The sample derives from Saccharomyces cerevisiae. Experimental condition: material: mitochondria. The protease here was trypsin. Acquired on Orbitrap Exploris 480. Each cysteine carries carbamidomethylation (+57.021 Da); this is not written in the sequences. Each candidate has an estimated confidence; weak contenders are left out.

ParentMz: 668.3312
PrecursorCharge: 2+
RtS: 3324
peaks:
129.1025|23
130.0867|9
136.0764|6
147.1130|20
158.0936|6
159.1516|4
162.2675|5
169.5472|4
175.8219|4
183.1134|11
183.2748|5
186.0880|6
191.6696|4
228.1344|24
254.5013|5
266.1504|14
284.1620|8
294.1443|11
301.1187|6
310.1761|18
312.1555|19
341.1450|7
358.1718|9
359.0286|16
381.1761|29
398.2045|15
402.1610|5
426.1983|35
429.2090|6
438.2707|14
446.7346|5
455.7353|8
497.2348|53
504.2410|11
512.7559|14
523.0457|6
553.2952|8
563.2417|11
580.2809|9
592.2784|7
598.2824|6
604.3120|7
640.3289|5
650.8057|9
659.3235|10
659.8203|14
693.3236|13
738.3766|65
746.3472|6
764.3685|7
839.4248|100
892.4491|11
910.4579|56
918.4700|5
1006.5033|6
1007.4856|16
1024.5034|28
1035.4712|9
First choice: [Gln->pyro-Glu]-QSLNATANDKYK, probability 0.99
Calculated monoisotopic mass: 1334.6466 Da; Matched intensity: 75%; Bonds covered: 8 of 11; From protein: Dihydrolipoyllysine-residue acetyltransferase component of pyruvate dehydrogenase complex, mitochondrial (LAT1, P12695); Position in protein: 293-304; Precursor neutral mass: 1334.648 Da; Residues the ladder does not order: Q1-L3, A7-N8
Peak assignments:
m/z 129.10: y1-H2O
m/z 130.09: y1-NH3
m/z 136.08: immonium Y
m/z 147.11: y1
m/z 158.09: internal NA-CO
m/z 186.09: internal NA
m/z 228.13: internal LN
m/z 284.16: a3
m/z 294.14: b3-H2O
m/z 310.18: y2
m/z 312.16: b3
m/z 358.17: internal NDK
m/z 398.20: a4
m/z 402.16: internal TAND
m/z 426.20: b4
m/z 429.21: internal ANDK
m/z 438.27: y3
m/z 455.74: y8^2+
m/z 497.23: b5
m/z 504.24: y9-NH3^2+
m/z 512.76: y9^2+
m/z 553.30: y4
m/z 598.28: b6
m/z 659.32: prec-H2O^2+
m/z 659.82: prec-NH3^2+
m/z 738.38: y6
m/z 839.42: y7
m/z 892.45: y8-H2O
m/z 910.46: y8
m/z 1006.50: y9-H2O
m/z 1007.49: y9-NH3
m/z 1024.50: y9